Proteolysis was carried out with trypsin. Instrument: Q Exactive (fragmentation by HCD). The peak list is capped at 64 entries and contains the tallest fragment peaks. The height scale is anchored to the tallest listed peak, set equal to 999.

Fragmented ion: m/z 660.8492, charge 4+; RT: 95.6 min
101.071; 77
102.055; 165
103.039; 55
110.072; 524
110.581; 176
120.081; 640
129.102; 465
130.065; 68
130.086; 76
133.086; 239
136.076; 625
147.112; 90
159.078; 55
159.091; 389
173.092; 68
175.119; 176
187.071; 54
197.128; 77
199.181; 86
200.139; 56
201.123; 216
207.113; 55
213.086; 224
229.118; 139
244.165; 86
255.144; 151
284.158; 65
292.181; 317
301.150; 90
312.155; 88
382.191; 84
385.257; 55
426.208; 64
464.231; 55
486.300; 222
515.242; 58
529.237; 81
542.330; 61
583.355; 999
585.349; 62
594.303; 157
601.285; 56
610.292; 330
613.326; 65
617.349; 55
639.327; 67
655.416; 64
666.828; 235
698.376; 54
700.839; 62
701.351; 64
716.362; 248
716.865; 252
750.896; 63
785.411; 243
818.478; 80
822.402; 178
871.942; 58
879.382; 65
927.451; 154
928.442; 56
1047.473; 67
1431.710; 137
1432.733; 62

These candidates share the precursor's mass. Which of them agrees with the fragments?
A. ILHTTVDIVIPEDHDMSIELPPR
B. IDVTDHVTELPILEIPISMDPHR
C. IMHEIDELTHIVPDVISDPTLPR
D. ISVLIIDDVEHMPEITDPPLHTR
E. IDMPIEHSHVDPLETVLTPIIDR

C
The matched b and y ions number 1 for A, 2 for B, 14 for C, 3 for D and 2 for E.

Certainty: near certain
Assignments: 175.12 -> y1, 385.26 -> y3, 486.30 -> y4, 583.36 -> y5, 292.18 -> y5++, 698.38 -> y6, 785.41 -> y7, 382.19 -> b3, 610.29 -> b10++, 666.83 -> b11++, 1431.71 -> b12, 716.36 -> b12++, 822.40 -> b14++, 871.94 -> b15++, 255.14 -> y2-NH3, 601.29 -> b10-H2O++, 312.16 -> int(VPD), 102.06 -> immonium E, 110.07 -> immonium H, 716.87 -> b12++ 13C